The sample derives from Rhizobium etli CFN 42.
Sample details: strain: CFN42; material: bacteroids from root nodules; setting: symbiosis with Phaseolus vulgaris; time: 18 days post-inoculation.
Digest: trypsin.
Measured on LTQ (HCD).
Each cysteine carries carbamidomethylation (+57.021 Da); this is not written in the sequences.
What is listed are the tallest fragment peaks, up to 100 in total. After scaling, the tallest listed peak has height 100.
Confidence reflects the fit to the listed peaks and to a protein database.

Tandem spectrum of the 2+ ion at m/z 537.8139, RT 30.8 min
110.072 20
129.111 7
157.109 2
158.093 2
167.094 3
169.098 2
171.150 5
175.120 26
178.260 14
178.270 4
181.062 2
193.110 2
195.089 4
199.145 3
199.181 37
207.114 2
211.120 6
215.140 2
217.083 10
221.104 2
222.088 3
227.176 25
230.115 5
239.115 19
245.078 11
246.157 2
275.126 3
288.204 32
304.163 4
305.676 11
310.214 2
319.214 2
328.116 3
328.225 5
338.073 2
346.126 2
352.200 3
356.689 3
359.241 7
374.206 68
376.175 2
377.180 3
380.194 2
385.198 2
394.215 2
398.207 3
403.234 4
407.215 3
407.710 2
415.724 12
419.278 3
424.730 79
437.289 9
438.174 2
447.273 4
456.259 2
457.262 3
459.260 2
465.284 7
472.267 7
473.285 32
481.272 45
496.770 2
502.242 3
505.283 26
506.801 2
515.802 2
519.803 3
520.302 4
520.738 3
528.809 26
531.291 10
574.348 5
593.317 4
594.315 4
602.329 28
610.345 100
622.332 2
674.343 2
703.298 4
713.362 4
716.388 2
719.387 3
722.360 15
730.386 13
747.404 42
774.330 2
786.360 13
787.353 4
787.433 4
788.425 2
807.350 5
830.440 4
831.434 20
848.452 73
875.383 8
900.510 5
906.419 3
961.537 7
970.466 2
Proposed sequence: ILTHHNALR
ID confidence: 99%
Theoretical neutral mass: 1073.6094 Da
Protein match: Adenylosuccinate synthetase (purA, Q2K4X9)
Residues: 167-175
Protein's organism: Rhizobium etli
Precursor neutral mass: 1073.613 Da
Order not shown by the fragments: none
Peak labels: 110.072 immonium H | 157.109 y1-H2O | 158.093 y1-NH3 | 175.120 y1 | 199.181 a2 | 211.120 TH-CO internal | 215.140 LT internal | 221.104 TH-H2O internal | 227.176 b2 | 239.115 TH internal | 275.126 HH internal | 288.204 y2 | 305.676 y5++ | 310.214 b3-H2O | 328.225 b3 | 352.200 LTH internal | 359.241 y3 | 374.206 y6++ | 376.175 THH internal | 394.215 b7++ | 415.724 y7-H2O++ | 424.730 y7++ | 437.289 a4 | 447.273 b4-H2O | 456.259 y4-NH3 | 465.284 b4 | 472.267 y8-H2O++ | 473.285 y4 | 481.272 y8++ | 528.809 parent-H2O++ | 593.317 y5-NH3 | 610.345 y5 | 716.388 b6 | 747.404 y6 | 830.440 y7-H2O | 848.452 y7 | 900.510 b8 | 961.537 y8
Apparently also in the isolation window: DETQAQVER, 2+, precursor 538.26. Ions: 245.078 b2 | 304.163 y2 | 346.126 b3 | 403.234 y3 | 531.291 y4 | 602.329 y5 | 730.386 y6 | 831.434 y7